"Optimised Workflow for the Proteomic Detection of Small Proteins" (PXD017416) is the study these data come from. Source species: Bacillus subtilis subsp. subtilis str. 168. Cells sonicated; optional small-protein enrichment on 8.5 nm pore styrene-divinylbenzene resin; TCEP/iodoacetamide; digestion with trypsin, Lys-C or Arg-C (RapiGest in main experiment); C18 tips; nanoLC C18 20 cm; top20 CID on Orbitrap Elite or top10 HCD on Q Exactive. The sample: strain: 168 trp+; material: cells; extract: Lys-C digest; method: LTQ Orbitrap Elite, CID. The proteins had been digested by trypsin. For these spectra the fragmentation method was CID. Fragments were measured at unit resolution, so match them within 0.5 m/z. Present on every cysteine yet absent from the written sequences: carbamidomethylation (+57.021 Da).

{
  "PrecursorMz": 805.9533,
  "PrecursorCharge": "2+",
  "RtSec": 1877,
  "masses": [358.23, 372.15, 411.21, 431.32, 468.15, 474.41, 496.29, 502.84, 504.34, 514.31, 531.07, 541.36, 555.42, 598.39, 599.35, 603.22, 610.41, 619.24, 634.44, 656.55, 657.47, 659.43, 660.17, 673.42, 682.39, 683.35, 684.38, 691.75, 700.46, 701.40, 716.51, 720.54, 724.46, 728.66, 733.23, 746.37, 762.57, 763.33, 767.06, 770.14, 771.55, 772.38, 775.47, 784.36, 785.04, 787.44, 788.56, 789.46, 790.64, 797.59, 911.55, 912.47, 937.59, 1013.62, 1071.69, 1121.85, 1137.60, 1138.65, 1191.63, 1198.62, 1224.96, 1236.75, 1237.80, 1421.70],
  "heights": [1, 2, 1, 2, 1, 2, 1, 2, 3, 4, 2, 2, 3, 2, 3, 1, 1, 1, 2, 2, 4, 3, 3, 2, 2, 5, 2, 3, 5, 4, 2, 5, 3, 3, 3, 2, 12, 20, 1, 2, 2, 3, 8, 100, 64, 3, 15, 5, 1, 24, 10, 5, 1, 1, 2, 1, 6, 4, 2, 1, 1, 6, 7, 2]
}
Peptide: LTRGLGAGANPEVGK[Carbamyl]K [60%]; alternatively LTRGLGAGANPEVGKK[Carbamyl] [25%]
The doubt is over which residue is modified.
Organism: Bacillus subtilis
Peak labels, assuming the first:
598.39: b6
683.35: y6-NH3
684.38: y6-NH3 13C
700.46: y6
911.55: b10
912.47: b10 13C
1137.60: b12
1138.65: b12 13C
1236.75: b13